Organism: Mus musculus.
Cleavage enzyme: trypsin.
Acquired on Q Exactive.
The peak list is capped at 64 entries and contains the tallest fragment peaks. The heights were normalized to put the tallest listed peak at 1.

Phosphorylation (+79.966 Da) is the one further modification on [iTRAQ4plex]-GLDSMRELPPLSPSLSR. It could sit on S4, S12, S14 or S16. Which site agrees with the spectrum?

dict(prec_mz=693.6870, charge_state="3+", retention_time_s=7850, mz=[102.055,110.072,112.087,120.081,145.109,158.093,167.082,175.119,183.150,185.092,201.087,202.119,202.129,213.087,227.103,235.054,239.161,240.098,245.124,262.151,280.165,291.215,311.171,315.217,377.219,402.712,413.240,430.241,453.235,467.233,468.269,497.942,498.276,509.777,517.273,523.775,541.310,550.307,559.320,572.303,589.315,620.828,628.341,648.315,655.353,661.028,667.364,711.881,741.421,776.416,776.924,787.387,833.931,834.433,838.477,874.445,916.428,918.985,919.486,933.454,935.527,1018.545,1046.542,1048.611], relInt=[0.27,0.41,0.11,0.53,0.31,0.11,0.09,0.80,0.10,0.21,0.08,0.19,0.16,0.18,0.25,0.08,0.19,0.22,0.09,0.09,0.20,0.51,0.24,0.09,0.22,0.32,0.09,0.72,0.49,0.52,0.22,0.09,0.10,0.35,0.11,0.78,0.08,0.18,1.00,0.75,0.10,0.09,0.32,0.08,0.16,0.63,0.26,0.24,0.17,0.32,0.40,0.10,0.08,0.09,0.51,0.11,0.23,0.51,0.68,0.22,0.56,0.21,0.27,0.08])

For y5(2+) at 280.165 and y5 at 559.320, S12 gives a match and placement on S14 gives none. Compatible with y2 at 262.151, y5(2+) at 280.165 and y5 at 559.320: S12. Not compatible: S16. It is S12, and not S4, that fits b7(2+) at 467.233, b8(2+) at 523.775 and b9(2+) at 572.303. S12 carries the modification: [iTRAQ4plex]-GLDSMRELPPLS[Phospho]PSLSR.

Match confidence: 99%
Fragment matches: 175.119 is y1, 262.151 is y2, 559.320 is y5, 280.165 is y5(2+), 202.129 is b1, 315.217 is b2, 430.241 is b3, 517.273 is b4, 648.315 is b5, 402.712 is b6(2+), 933.454 is b7, 467.233 is b7(2+), 1046.542 is b8, 523.775 is b8(2+), 572.303 is b9(2+), 620.828 is b10(2+), 158.093 is y1-NH3, 245.124 is y2-NH3, 541.310 is y5-H2O, 628.341 is y6-H3PO4, 741.421 is y7-H3PO4, 838.477 is y8-H3PO4, 935.527 is y9-H3PO4, 468.269 is y9-H3PO4(2+), 1048.611 is y10-H3PO4, 776.416 is y14-H3PO4(2+), 833.931 is y15-H3PO4(2+), 787.387 is b6-NH3, 916.428 is b7-NH3, 711.881 is b12-H3PO4(2+), 1018.545 is a8, 661.028 is parent-H3PO4(3+), 167.082 is int PS-H2O, 185.092 is int PS, 102.055 is Imm-E, 112.087 is Imm-R-NH3, 145.109 is cleaved tag, 776.924 is y14-H3PO4(2+) isotope, 834.433 is y15-H3PO4(2+) isotope